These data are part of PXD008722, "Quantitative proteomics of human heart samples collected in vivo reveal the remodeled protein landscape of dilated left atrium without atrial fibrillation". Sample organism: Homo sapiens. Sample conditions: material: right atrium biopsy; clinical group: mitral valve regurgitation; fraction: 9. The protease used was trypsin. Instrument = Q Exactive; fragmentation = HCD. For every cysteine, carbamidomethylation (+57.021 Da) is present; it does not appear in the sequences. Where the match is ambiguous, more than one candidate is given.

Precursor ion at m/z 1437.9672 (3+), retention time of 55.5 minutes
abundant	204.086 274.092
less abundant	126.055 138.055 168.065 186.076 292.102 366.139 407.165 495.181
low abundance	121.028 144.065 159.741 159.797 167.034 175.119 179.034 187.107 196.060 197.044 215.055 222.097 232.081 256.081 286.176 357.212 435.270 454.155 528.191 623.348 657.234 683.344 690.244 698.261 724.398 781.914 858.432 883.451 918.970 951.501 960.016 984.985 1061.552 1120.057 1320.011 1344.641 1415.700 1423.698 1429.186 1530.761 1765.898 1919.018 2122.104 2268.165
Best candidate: SVVAPATDGGLN(HexNAc5Hex4Fuc1NeuAc2)LTSTFLR isolated at M+1 [90%]
Mods: an N-glycan of composition HexNAc5Hex4Fuc1NeuAc2 on N12; Molecular formula: C176H288N30O93; Matched intensity: 73%; Bonds covered: 7 of 18; Protein match: Prostaglandin-H2 D-isomerase (PTGDS, P41222); Position in protein: 67-85
Assigned peaks:
HexNAc 204.086
NeuAc-H2O 274.092
HexHexNAc 366.139
HexNAc fragment 138.055
HexNAc-2H2O 168.065
NeuAc 292.102
HexNAc-H2O 186.076
Y1 2122.104
Y1++ 1061.552
Hex2HexNAc 528.191
HexHexNAcNeuAc 657.234
HexNAc fragment 144.065
b3 286.176
Y1+Fuc 2268.165
y6 724.398
b4 357.212
y5 623.348
Y0 1919.018
Y0++ 960.016
b2 187.107
y15++ 781.914
y1 175.119
y3 435.270